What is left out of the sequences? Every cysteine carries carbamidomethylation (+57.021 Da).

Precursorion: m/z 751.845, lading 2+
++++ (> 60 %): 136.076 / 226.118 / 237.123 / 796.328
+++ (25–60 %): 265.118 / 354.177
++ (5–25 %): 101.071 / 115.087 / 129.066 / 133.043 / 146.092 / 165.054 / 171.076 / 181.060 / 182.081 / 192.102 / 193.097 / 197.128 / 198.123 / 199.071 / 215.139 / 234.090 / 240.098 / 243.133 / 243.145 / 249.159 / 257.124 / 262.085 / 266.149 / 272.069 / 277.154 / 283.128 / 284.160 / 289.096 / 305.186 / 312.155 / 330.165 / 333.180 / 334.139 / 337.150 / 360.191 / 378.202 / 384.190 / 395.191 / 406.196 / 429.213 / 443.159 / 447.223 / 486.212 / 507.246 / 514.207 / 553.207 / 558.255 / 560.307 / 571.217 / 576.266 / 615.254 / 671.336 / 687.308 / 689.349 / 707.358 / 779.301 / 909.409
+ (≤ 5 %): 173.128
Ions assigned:
- 182.081: y1
- 283.128: y2
- 443.159: y3
- 571.217: y4
- 796.328: y6
- 909.409: y7
- 265.118: b2
- 378.202: b3
- 507.246: b4
- 707.358: b6
- 553.207: y4-H2O
- 779.301: y6-NH3
- 360.191: b3-H2O
- 576.266: b5-H2O
- 689.349: b6-H2O
- 237.123: a2
- 198.123: int. PQ-CO
- 215.139: int. LE-CO
- 226.118: int. PQ
- 234.090: int. CT-CO
- 243.133: int. LE
- 249.159: int. YL-CO
- 257.124: int. QQ
- 262.085: int. CT
- 277.154: int. YL
- 289.096: int. QC
- 312.155: int. LES-H2O
- 330.165: int. LES
- 354.177: int. PQQ
- 406.196: int. YLE
- 514.207: int. PQQC
- 615.254: int. PQQCT
- 101.071: Imm-Q
- 133.043: Imm-C(cam)
- 136.076: Imm-Y
Possible sequences: {"TYLESLPQQCTY": "high"}
Chemical formula: C66H99N15O23S
Share of listed intensity explained: 75%
Bond coverage: 9 of 11
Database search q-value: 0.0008
From protein: Bm8924 (Bm8924, A0A7I4NNF9)
Position in protein: 214-225
Species: Brugia malayi
Neutral mass: 1501.675 Da
Stretches of unproven order: T1-Y2, P7-Q8

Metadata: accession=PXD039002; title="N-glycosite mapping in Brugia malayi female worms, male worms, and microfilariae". This one is from Brugia malayi. Sample conditions: material: microfilariae; time: microfilariae; treatment: PNGase F deglycosylation in 18O water; extract: total tryptic peptides (no enrichment). Proteins were cut into peptides with trypsin. The spectra come from Q Exactive, and fragmentation was by HCD.